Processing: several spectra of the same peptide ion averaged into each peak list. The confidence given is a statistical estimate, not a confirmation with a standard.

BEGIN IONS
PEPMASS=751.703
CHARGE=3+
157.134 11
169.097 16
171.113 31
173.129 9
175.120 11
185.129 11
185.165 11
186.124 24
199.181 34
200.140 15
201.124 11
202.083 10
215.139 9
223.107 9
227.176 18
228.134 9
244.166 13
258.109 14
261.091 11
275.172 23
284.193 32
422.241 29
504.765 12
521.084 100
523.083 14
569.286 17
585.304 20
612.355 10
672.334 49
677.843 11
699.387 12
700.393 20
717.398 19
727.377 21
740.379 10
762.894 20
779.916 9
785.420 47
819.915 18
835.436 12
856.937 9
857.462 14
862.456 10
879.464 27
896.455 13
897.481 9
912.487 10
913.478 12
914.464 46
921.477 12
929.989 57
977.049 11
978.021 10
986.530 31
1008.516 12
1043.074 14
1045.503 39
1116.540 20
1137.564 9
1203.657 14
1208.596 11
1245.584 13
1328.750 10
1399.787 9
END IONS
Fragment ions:
y6 672.334
y7 785.420
y8 914.464
y9 1045.503
a2 199.181
y4 422.241
y3 275.172
y10 1116.540
y5 585.304
b6 717.398
b2 227.176
b9^2 569.286
y2-18 200.140
QE internal 258.109
y11 1245.584
y8-18 896.455
b6-18 699.387
b8^2 504.765
b8 1008.516
y2-17 201.124
b10 1208.596
ME internal 261.091
b5-18 612.355
b7-18 862.456
b9 1137.564
Best hit: LLKSM[Carbamidomethyl]SYQEAMELSYFGAK
Assignment confidence: low
Could also be: LLK[Carbamidomethyl]SMSYQEAMELSYFGAK, very low; [Carbamidomethyl]-LLKSMSYQEAMELSYFGAK, very low
These differ only in where the modification sits.
Source protein: Bifunctional aspartokinase/homoserine dehydrogenase 1 (thrA, P00561)
Position in protein: 245-263
Taxon: Escherichia coli

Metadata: Material from Escherichia coli was analysed. The method of fragmentation was HCD.